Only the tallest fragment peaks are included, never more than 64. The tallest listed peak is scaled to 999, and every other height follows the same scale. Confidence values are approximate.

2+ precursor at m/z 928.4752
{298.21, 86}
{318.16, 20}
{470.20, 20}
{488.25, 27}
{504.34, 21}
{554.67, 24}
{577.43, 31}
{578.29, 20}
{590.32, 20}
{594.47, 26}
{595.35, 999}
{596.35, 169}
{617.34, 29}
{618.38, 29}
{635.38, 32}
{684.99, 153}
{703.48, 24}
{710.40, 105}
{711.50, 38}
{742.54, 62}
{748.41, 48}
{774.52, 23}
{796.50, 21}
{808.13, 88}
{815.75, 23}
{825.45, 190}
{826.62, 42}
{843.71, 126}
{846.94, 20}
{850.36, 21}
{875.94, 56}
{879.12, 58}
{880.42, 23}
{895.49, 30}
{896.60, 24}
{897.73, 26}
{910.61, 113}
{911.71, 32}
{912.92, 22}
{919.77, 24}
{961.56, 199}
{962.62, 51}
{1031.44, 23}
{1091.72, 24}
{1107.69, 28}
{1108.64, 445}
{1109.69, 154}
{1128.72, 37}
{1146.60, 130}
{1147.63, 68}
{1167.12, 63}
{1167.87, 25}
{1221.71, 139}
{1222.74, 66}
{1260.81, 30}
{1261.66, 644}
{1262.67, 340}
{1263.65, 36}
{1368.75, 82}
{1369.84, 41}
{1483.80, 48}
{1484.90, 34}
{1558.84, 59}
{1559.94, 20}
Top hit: VAAMDFIFK(+8)DDPAELR(+10) (prob. 99%)
PTMs: a heavy SILAC label on K9 and a heavy SILAC label on R16
Chemical formula: C71[13C]12H128N14[15N]6O25S
Share of listed intensity explained: 86%
Bond coverage: 12 of 15
Precursor neutral mass: 1854.936 Da
Stretches of unproven order: P12-E14, L15-R16
Peaks accounted for:
{298.21, 86} "y2"
{318.16, 20} "?"
{470.20, 20} "b5-H2O"
{488.25, 27} "b5"
{504.34, 21} "?"
{554.67, 24} "?"
{577.43, 31} "y5-H2O"
{578.29, 20} "?"
{590.32, 20} "?"
{594.47, 26} "?"
{595.35, 999} "y5"
{596.35, 169} "y5 iso1"
{617.34, 29} "b6-H2O"
{618.38, 29} "?"
{635.38, 32} "b6"
{684.99, 153} "y11²⁺"
{703.48, 24} "?"
{710.40, 105} "y6"
{711.50, 38} "y6 iso1"
{742.54, 62} "y12²⁺"
{748.41, 48} "b7"
{774.52, 23} "?"
{796.50, 21} "?"
{808.13, 88} "y13²⁺"
{815.75, 23} "?"
{825.45, 190} "y7"
{826.62, 42} "y7 iso1"
{843.71, 126} "y14²⁺"
{846.94, 20} "?"
{850.36, 21} "?"
{875.94, 56} "?"
{879.12, 58} "y15²⁺"
{880.42, 23} "?"
{895.49, 30} "b8"
{896.60, 24} "?"
{897.73, 26} "?"
{910.61, 113} "?"
{911.71, 32} "?"
{912.92, 22} "?"
{919.77, 24} "?"
{961.56, 199} "y8"
{962.62, 51} "y8 iso1"
{1031.44, 23} "b9"
{1091.72, 24} "?"
{1107.69, 28} "?"
{1108.64, 445} "y9"
{1109.69, 154} "y9 iso1"
{1128.72, 37} "b10-H2O"
{1146.60, 130} "b10"
{1147.63, 68} "b10 iso1"
{1167.12, 63} "?"
{1167.87, 25} "?"
{1221.71, 139} "y10"
{1222.74, 66} "y10 iso1"
{1260.81, 30} "?"
{1261.66, 644} "b11"
{1262.67, 340} "b11 iso1"
{1263.65, 36} "?"
{1368.75, 82} "y11"
{1369.84, 41} "y11 iso1"
{1483.80, 48} "y12"
{1484.90, 34} "y12 iso1"
{1558.84, 59} "b14"
{1559.94, 20} "b14 iso1"

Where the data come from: The sample was taken from Staphylococcus aureus subsp. aureus str. Newman. For digestion, trypsin was used. Fragmentation by CID. Fragment tolerance: 0.5 m/z.